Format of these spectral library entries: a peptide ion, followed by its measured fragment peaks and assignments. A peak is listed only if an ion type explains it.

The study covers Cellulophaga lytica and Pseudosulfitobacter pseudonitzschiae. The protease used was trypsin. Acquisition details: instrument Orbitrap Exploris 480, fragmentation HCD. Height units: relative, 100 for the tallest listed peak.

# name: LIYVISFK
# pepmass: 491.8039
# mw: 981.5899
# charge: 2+
120.08, 5 <immonium F>
129.10, 13 <y1-H2O+>
130.09, 5 <y1-NH3+>
136.08, 13 <immonium Y>
147.11, 14 <y1+>
199.18, 75 <a2+>
227.18, 19 <b2+>
294.18, 9 <y2+>
376.22, 5 <internal IYV>
381.21, 29 <y3+>
482.79, 5 <precursor-H2O++>
494.30, 27 <y4+>
593.36, 25 <y5+>
756.43, 100 <y6+>
869.51, 12 <y7+>
Conf.: confident

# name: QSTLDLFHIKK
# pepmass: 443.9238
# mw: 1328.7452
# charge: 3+
101.07, 21 <a1+>
110.07, 27 <immonium H>
120.08, 43 <immonium F>
129.10, 51 <y1-H2O+>
130.09, 23 <y1-NH3+>
147.11, 40 <y1+>
161.09, 4 <internal ST-CO>
171.08, 26 <internal ST-H2O>
187.14, 46 <internal TL-CO>
188.10, 6 <a2+>
189.09, 6 <internal ST>
198.09, 8 <b2-H2O+>
199.07, 14 <b2-NH3+>
201.12, 24 <internal LD-CO>
215.14, 8 <internal TL>
216.10, 6 <b2+>
223.16, 6 <internal HI-CO>
229.12, 15 <internal LD>
242.19, 8 <internal IK>
251.15, 14 <internal HI>
257.20, 7 <y2-H2O+>
263.18, 15 <y4++>
275.21, 22 <y2+>
285.14, 9 <internal FH>
299.14, 6 <b3-H2O+>
330.17, 10 <internal TLD>
336.71, 22 <y5++>
372.23, 4 <y9+++>
379.25, 7 <internal HIK>
388.29, 22 <y3+>
393.25, 43 <y6++>
398.22, 22 <internal LFH>
412.22, 7 <b4-H2O+>
437.92, 73 <precursor-H2O+++>
441.76, 13 <y7-H2O++>
450.77, 100 <y7++>
462.73, 15 <b8-H2O++>
507.31, 69 <y8++>
511.30, 6 <internal LFHI>
513.25, 17 <internal DLFH>
525.35, 51 <y4+>
527.25, 58 <b5-H2O+>
548.82, 4 <y9-H2O++>
557.83, 25 <y9++>
583.33, 5 <b10-H2O++>
592.33, 22 <b10++>
601.35, 15 <y10++>
640.33, 24 <b6-H2O+>
672.42, 49 <y5+>
785.51, 23 <y6+>
787.39, 19 <b7-H2O+>
900.53, 48 <y7+>
924.45, 5 <b8-H2O+>
Conf.: confident

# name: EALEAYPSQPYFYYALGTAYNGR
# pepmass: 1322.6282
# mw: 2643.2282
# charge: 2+
201.09, 18 <b2+>
232.14, 17 <y2+>
295.14, 31 <internal PSQ-H2O>
296.16, 25 <b3-H2O+>
313.15, 16 <internal PSQ>
314.17, 47 <b3+>
364.15, 29 <internal EAY>
385.21, 15 <internal ALEA>
425.21, 23 <b4-H2O+>
443.21, 34 <b4+>
496.24, 17 <b5-H2O+>
514.25, 53 <b5+>
677.31, 43 <b6+>
738.35, 50 <y7+>
851.44, 27 <y8+>
922.48, 33 <y9+>
984.47, 22 <y17++>
984.97, 42 <y17++ 13C>
1085.54, 41 <y10+>
1248.59, 34 <y11+>
1249.61, 30 <y22-NH3++>
1655.78, 59 <y14+>
1656.78, 100 <y14+ 13C>
1967.91, 61 <y17+>
Conf.: confident

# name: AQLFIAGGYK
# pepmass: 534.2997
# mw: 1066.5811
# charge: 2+
101.07, 1 <immonium Q>
120.08, 7 <immonium F>
129.10, 7 <y1-H2O+>
130.09, 5 <y1-NH3+>
136.08, 5 <immonium Y>
147.11, 11 <y1+>
172.11, 5 <a2+>
183.08, 34 <b2-NH3+>
200.10, 86 <b2+>
214.15, 2 <internal QL-CO>
233.17, 6 <internal LF-CO>
242.15, 1 <internal QL>
261.16, 8 <internal LF>
296.16, 2 <b3-NH3+>
310.18, 6 <y2+>
313.19, 16 <b3+>
332.20, 1 <internal FIA>
349.15, 2 <internal AGGY>
367.20, 8 <y3+>
374.24, 2 <internal LFI>
424.22, 23 <y4+>
432.26, 2 <a4+>
443.23, 1 <b4-NH3+>
460.25, 2 <b4+>
495.26, 41 <y5+>
556.31, 1 <b5-NH3+>
608.34, 36 <y6+>
626.36, 9 <b6-H2O+>
755.41, 73 <y7+>
868.49, 100 <y8+>
979.53, 16 <y9-NH3+>
Conf.: confident

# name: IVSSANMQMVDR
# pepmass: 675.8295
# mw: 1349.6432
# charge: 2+
175.12, 12 <y1+>
185.17, 49 <a2+>
213.16, 22 <b2+>
290.15, 4 <y2+>
300.20, 3 <b3+>
389.22, 5 <y3+>
520.26, 8 <y4+>
648.32, 13 <y5+>
779.35, 11 <y6+>
893.40, 21 <y7+>
964.44, 14 <y8+>
1051.47, 17 <y9+>
1138.50, 100 <y10+>
1237.58, 7 <y11+>
Conf.: confident